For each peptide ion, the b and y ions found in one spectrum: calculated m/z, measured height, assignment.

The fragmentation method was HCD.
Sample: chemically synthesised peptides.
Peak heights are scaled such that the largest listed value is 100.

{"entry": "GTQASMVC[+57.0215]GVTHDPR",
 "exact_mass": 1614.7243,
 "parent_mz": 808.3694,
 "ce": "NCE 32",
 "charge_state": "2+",
 "ms2": {"175.119": [5, "y1+"], "272.172": [100, "y2+"], "287.135": [6, "b3+"], "358.172": [4, "b4+"], "445.204": [2, "b5+"], "576.245": [3, "b6+"], "625.305": [7, "y5+"], "781.395": [8, "y7+"], "941.426": [20, "y8+"], "1040.494": [13, "y9+"], "1171.535": [7, "y10+"], "1258.567": [10, "y11+"], "1329.604": [7, "y12+"], "1344.567": [23, "b13+"]}}

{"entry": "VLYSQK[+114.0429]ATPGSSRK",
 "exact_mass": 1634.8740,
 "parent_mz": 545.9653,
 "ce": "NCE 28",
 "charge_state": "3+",
 "ms2": {"213.160": [21, "b2+"], "316.180": [23, "y6++"], "366.704": [2, "y7++"], "376.223": [2, "b3+"], "402.222": [1, "y8++"], "523.291": [3, "y9++"], "534.299": [5, "y5+"], "587.320": [3, "y10++"], "630.836": [22, "y11++"], "631.352": [48, "y6+"], "712.368": [100, "y12++"], "732.400": [14, "y7+"], "768.910": [17, "y13++"], "803.437": [18, "y8+"], "1005.536": [3, "b8+"]}}

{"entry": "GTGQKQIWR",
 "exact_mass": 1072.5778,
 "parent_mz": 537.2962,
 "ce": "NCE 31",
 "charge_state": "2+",
 "ms2": {"159.076": [39, "b2+"], "175.119": [44, "y1+"], "216.098": [9, "b3+"], "344.156": [16, "b4+"], "361.198": [65, "y2+"], "365.722": [16, "y5++"], "450.240": [11, "b8++"], "458.262": [95, "y7++"], "474.282": [44, "y3+"], "508.785": [44, "y8++"], "600.310": [16, "b6+"], "602.341": [100, "y4+"], "713.394": [26, "b7+"], "730.436": [74, "y5+"], "858.494": [16, "y6+"], "915.516": [32, "y7+"]}}

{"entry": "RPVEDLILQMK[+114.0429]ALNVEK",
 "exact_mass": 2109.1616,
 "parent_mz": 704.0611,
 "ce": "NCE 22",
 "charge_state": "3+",
 "ms2": {"147.113": [38, "y1+"], "276.155": [18, "y2+"], "355.695": [6, "b6++"], "375.224": [16, "y3+"], "412.237": [13, "b7++"], "458.267": [15, "y7++"], "468.779": [32, "b8++"], "489.267": [39, "y4+"], "523.787": [52, "y8++"], "532.809": [34, "b9++"], "587.816": [47, "y9++"], "597.299": [14, "b5+"], "598.329": [15, "b10++"], "602.351": [28, "y5+"], "644.358": [53, "y10++"], "673.388": [64, "y6+"], "710.383": [49, "b6+"], "719.398": [39, "b11++"], "754.916": [13, "b12++"], "811.458": [34, "b13++"], "823.467": [100, "b7+"], "868.480": [21, "b14++"], "915.526": [43, "y7+"], "918.014": [23, "b15++"], "936.551": [64, "b8+"], "982.535": [33, "b16++"], "1046.566": [48, "y8+"], "1064.610": [39, "b9+"], "1174.625": [26, "y9+"], "1195.650": [16, "b10+"], "1287.709": [17, "y10+"]}}

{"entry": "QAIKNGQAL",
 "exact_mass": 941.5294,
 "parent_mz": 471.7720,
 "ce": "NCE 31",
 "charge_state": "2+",
 "ms2": {"132.102": [100, "y1+"], "200.103": [30, "b2+"], "203.139": [70, "y2+"], "306.677": [11, "b6++"], "313.187": [17, "b3+"], "370.706": [3, "b7++"], "388.219": [15, "y4+"], "406.225": [14, "b8++"], "502.262": [4, "y5+"], "612.346": [68, "b6+"], "630.357": [49, "y6+"], "740.405": [7, "b7+"], "743.441": [43, "y7+"], "811.442": [6, "b8+"], "814.478": [15, "y8+"]}}

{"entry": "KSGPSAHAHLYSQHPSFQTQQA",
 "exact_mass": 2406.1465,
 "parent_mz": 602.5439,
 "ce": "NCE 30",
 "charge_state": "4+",
 "ms2": {"216.134": [5, "b2+"], "218.114": [35, "y2+"], "346.172": [4, "y3+"], "437.220": [16, "b9++"], "493.762": [24, "b10++"], "501.248": [13, "b14+++"], "562.610": [16, "b16+++"], "575.294": [16, "b11++"], "611.632": [24, "b17+++"], "654.319": [100, "b18+++"], "682.839": [12, "b13++"], "688.001": [40, "b19+++"], "730.687": [28, "b20+++"], "731.347": [18, "y20+++"], "736.374": [7, "b8+"], "751.368": [34, "b14++"], "773.374": [13, "b21+++"], "809.379": [7, "y7+"], "916.945": [21, "b17++"], "980.974": [17, "b18++"], "1031.498": [13, "b19++"]}}

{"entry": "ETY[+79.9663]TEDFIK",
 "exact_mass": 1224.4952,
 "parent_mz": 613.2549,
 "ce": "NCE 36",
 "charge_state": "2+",
 "ms2": {"147.113": [100, "y1+"], "231.098": [20, "b2+"], "260.197": [56, "y2+"], "407.265": [53, "y3+"], "474.127": [8, "b3+"], "522.292": [46, "y4+"], "548.734": [5, "y8++"], "651.335": [44, "y5+"], "752.383": [79, "y6+"], "819.244": [3, "b6+"], "995.412": [39, "y7+"], "1096.460": [2, "y8+"]}}

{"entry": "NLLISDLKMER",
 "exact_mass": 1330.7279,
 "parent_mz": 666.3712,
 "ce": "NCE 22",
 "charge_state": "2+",
 "ms2": {"228.134": [67, "b2+"], "341.218": [100, "b3+"], "552.808": [67, "y9++"], "878.440": [100, "y7+"], "991.524": [100, "y8+"], "1104.608": [33, "y9+"]}}